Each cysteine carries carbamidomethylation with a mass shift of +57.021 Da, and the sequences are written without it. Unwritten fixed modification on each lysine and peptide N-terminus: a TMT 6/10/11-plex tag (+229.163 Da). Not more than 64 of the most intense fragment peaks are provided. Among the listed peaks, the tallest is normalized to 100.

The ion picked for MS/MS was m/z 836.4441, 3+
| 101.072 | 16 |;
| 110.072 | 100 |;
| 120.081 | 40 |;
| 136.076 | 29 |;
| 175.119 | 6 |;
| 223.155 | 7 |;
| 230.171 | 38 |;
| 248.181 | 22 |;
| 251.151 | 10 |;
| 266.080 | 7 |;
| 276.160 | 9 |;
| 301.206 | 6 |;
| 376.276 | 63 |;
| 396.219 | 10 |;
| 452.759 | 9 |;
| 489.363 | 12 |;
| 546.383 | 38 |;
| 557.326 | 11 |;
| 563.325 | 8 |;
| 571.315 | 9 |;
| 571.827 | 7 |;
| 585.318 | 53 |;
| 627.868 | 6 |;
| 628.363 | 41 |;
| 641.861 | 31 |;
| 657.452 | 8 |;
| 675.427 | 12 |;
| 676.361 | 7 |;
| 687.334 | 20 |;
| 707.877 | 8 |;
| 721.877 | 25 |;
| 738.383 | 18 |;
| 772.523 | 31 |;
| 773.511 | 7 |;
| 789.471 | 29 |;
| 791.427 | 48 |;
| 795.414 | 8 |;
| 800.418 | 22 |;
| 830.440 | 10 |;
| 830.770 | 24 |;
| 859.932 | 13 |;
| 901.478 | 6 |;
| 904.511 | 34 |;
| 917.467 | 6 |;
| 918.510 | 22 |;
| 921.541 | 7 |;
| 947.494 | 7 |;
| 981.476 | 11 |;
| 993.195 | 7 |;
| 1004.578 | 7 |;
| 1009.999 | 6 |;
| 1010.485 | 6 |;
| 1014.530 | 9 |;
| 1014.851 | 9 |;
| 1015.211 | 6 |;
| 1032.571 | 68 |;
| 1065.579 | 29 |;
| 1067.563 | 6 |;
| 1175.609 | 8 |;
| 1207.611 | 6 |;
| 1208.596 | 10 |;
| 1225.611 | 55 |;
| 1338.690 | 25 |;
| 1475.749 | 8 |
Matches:
1. ANAAAYLQHLCFENEGIK [almost certain, 99%]
Observed mass: 2506.310 Da; Order not fixed by the main ion series: N2-A4
Marked peaks: 101.072 Imm-Q, 110.072 Imm-H, 120.081 Imm-F, 136.076 Imm-Y, 223.155 int HL-CO, 230.171 cleaved tag, 251.151 int HL, 301.206 b1, 376.276 y1, 489.363 y2, 546.383 y3, 557.326 b4, 585.318 b9++, 628.363 b5, 641.861 b10++, 675.427 y4, 721.877 b11++, 738.383 y10++, 789.471 y5, 791.427 b6, 795.414 b12++, 830.440 precursor-H2O+++, 830.770 precursor-NH3+++, 859.932 b13++, 901.478 y6-NH3, 904.511 b7, 918.510 y6, 981.476 b15++, 1004.578 a8, 1032.571 b8, 1065.579 y7, 1207.611 y8-H2O, 1208.596 y8-NH3, 1225.611 y8, 1338.690 y9, 1475.749 y10

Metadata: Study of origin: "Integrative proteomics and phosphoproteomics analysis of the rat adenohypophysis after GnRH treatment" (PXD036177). The sample is from Rattus norvegicus. Recorded for this sample: material: adenohypophysis; multiplexed conditions: negative control and GnRH (gonadorelin) treated. Proteins were digested with trypsin. The fragmentation method was HCD, and the measurements were made on Q Exactive HF.